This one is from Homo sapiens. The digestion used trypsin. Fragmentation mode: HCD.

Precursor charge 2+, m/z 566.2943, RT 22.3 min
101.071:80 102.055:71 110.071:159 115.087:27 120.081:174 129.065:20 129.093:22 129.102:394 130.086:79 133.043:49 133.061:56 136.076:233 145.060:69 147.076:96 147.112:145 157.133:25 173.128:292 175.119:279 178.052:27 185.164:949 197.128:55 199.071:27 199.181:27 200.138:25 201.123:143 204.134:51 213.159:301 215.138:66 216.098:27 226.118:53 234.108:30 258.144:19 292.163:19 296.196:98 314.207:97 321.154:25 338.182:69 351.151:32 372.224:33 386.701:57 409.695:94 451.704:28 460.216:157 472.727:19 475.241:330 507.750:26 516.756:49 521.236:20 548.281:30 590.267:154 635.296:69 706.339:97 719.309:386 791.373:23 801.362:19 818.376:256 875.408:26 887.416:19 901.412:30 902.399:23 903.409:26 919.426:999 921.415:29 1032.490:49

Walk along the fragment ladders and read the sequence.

In neutral form, the 2+ precursor at m/z 566.2943 has a mass of 1130.574 Da.

y-ion series, C-terminus onward, starting at 19.018 (water plus a proton):
y1 175.119: +156.101 = R
y2 338.182: +163.063 = Y
y3 475.241: +137.059 = H
y4 590.267: +115.026 = D
y5 719.309: +129.042 = E
y6 818.376: +99.067 = V
y7 919.426: +101.050 = T
Interval from the last y ion to the full peptide (MH+): 212.16 = tentatively L/I + V, order unknown

The b ions, taken from the N-terminus, build up from a proton (1.007):
b2 213.159: +212.152 = tentatively L/I + V, order unknown
b3 314.207: +101.048 = T

Combined: (212.152 Da)TVEDHYR. These steps give only the mass of each gap.

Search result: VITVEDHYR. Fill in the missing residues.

212.152: VI, 212.152 by calculation
Whole peptide: calculated 1130.572 Da, measured 1130.574.

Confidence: 99%
Fragment matches:
175.119	y1
338.182	y2
475.241	y3
590.267	y4
719.309	y5
818.376	y6
409.695	y6++
919.426	y7
460.216	y7++
516.756	y8++
213.159	b2
314.207	b3
321.154	y2-NH3
351.151	y5-H2O++
901.412	y7-H2O
902.399	y7-NH3
451.704	y7-NH3++
507.750	y8-H2O++
296.196	b3-H2O
185.164	a2
173.128	TV-CO internal
197.128	IT-H2O internal
201.123	TV internal
215.138	IT internal
102.055	Imm-E
110.071	Imm-H
136.076	Imm-Y
903.409	y7-NH3 13C